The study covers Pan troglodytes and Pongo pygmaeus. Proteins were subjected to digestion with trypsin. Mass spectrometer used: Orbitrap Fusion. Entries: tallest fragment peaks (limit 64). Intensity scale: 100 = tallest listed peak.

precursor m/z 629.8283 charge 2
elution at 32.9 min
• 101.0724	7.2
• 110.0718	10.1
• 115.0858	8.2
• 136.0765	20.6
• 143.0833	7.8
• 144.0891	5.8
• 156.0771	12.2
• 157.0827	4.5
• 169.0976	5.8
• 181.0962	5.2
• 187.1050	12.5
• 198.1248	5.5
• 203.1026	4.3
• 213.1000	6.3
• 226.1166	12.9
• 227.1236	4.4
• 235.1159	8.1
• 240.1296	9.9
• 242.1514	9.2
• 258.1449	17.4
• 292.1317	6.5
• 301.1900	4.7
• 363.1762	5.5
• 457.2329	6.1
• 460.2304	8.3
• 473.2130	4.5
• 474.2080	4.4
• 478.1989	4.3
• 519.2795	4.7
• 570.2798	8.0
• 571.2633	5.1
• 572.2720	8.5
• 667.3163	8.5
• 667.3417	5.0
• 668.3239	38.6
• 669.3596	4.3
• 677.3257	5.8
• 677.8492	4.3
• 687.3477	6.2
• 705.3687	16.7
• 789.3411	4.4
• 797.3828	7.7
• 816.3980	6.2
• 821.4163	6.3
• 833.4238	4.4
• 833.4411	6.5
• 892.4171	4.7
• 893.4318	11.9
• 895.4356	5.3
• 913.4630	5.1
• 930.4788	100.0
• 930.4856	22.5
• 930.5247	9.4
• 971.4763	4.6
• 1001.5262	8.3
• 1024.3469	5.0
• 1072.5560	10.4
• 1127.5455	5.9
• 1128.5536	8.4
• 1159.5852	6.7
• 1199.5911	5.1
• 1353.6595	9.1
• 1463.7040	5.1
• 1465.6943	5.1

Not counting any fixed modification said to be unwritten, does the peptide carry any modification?
Yes. Present: carbamidomethylation on C9.

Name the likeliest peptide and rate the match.
VSAAPQSVC(+57.02)ALR [0.99]

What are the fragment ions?
101.07 [Imm-Q]; 169.10 [b2-H2O]; 187.11 [b2]; 240.13 [b3-H2O]; 258.14 [b3]; 457.23 [y8-NH3^2+]; 519.28 [y4]; 687.35 [y6-H2O]; 705.37 [y6]; 816.40 [y7-NH3]; 833.42 [y7]; 913.46 [y8-NH3]; 930.49 [y8]; 971.48 [b10]; 1001.53 [y9]; 1072.56 [y10]; 1159.59 [y11]

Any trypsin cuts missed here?
No, none.